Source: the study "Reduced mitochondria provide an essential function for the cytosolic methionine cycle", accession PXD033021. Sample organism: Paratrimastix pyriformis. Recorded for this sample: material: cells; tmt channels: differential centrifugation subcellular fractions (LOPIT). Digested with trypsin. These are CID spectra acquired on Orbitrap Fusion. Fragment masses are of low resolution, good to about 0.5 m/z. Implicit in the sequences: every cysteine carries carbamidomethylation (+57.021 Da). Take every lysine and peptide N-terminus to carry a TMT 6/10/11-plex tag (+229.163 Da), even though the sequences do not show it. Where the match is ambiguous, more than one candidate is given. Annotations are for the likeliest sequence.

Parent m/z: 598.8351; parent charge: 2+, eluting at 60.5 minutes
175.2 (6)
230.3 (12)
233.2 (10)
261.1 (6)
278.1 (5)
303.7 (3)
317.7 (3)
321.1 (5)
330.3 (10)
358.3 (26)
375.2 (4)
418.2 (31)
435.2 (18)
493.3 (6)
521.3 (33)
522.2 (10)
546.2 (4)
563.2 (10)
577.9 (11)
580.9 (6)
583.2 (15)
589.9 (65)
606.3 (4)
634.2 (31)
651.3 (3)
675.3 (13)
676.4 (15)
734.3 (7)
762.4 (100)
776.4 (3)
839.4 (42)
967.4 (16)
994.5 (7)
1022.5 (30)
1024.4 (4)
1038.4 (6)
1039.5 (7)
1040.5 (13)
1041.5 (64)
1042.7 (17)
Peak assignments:
* 175.2 = y1
* 435.2 = y3
* 563.2 = y4
* 676.4 = y5
* 839.4 = y6
* 358.3 = b1
* 521.3 = b2
* 634.2 = b3
* 762.4 = b4
* 1022.5 = b6
* 321.1 = y2-NH3
* 418.2 = y3-NH3
* 546.2 = y4-NH3
* 493.3 = a2
* 606.3 = a3
* 734.3 = a4
* 994.5 = a6
* 589.9 = parent-H2O 2+
* 522.2 = b2 M+1
Peptide call: QYIQPYR
Confidence in the match: firm, 99%
Monoisotopic mass: 1195.6552 Da | Precursor error: +0.3 ppm | Bond coverage: 5 of 6 | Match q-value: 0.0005 | Protein: 26S proteasome non-ATPase regulatory subunit 6 (PAPYR_412, A0ABQ8UVM7) | Order taken from the database: P5-Y6